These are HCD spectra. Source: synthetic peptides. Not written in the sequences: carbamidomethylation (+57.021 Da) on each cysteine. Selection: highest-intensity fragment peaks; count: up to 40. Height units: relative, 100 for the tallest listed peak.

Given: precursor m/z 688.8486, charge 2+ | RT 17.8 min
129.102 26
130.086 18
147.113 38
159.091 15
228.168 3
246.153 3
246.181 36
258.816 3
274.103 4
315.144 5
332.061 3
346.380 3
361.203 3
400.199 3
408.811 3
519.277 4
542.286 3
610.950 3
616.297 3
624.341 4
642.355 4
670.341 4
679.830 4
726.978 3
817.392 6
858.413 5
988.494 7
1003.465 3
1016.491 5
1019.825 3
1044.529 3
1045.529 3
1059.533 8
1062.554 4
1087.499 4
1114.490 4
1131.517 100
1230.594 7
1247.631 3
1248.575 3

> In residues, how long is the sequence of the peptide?
13 residues long.

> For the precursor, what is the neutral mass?
The neutral mass is 1375.683 Da, from (m/z − 1.00728) × 2.

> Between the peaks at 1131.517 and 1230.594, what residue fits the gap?
The step is 99.077; valine (V) has residue mass 99.068 and matches it.

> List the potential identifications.
GAWARQSTSADVK
Estimated confidence: 0.99

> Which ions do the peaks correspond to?
y1 (147.113); y2 (246.181); y5 (519.277); y10 (1062.554); b3 (315.144); b5 (542.286); b6 (670.341); b10 (1016.491); b11 (1131.517); b12 (1230.594); y1-18 (129.102); y1-17 (130.086); y10-17 (1045.529); b11-17 (1114.490); a10 (988.494); int. SAD (274.103); immonium W (159.091)

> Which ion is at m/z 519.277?
The ion observed at m/z 519.277 is y5. It represents the last 5 residues (SADVK), charge 1+.

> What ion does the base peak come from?
m/z 1131.517 represents b11, namely the first 11 residues (GAWARQSTSAD), charge 1+.

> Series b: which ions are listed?
b3, b5, b6, b10, b11 and b12.

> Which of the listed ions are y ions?
y1, y2, y5 and y10.